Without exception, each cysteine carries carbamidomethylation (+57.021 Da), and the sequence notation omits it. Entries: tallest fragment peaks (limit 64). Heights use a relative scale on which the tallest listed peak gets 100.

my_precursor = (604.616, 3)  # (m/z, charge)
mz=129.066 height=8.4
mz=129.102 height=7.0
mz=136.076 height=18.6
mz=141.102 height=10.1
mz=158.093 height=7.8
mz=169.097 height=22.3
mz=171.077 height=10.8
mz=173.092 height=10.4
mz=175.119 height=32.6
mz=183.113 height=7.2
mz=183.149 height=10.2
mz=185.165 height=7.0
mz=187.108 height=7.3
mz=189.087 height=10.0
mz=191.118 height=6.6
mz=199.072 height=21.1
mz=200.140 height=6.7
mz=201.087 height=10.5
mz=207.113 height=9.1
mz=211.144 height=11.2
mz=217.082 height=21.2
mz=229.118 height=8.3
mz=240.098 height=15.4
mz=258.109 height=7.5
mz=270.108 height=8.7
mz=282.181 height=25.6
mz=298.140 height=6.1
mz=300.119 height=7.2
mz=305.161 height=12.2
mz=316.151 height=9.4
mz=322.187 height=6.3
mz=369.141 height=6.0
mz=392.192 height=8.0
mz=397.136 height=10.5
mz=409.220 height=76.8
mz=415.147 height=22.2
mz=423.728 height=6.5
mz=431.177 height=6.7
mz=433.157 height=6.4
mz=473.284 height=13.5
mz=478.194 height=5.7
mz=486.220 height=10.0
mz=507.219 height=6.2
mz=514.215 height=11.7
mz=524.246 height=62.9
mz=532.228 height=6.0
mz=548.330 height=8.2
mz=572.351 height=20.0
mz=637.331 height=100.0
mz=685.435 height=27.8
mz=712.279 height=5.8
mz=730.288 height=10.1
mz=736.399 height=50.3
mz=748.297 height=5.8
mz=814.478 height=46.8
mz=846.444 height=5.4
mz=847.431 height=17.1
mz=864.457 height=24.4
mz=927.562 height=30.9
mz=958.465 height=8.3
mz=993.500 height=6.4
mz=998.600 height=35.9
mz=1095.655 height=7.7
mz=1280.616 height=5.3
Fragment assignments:
* 175.119 = y1
* 322.187 = y2
* 409.220 = y3
* 524.246 = y4
* 637.331 = y5
* 736.399 = y6
* 864.457 = y7
* 993.500 = y8
* 1280.616 = y11
* 217.082 = b2
* 433.157 = b4
* 532.228 = b5
* 748.297 = b7
* 158.093 = y1-NH3
* 305.161 = y2-NH3
* 392.192 = y3-NH3
* 507.219 = y4-NH3
* 846.444 = y7-H2O
* 847.431 = y7-NH3
* 423.728 = y7-H2O^2+
* 199.072 = b2-H2O
* 300.119 = b3-H2O
* 415.147 = b4-H2O
* 514.215 = b5-H2O
* 730.288 = b7-H2O
* 189.087 = a2
* 173.092 = internal TA
* 201.087 = internal AE
* 229.118 = internal ID
* 240.098 = internal EQ-H2O
* 258.109 = internal EQ
* 298.140 = internal TDV-H2O
* 316.151 = internal TDV
* 431.177 = internal TDVD
Peptide candidates:
- ESTDVDTAEQVIDSFR (0.99)
PTMs: none
Chemical formula: C75H118N20O32
Calculated mass: 1810.8221 Da
Intensity explained: 60%
Bond coverage: 12 of 15
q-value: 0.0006
Measured neutral mass: 1810.826 Da
Order not shown by the fragments: E1-S2, T3-D4, D6-T7

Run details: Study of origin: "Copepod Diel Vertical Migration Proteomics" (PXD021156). The sample: organism: Pleuromamma xiphias; material: whole body (single copepod); setting: open ocean, subtropical Atlantic, plankton tow. The enzyme used for digestion was trypsin. MS2 spectra: HCD, acquired on Q Exactive.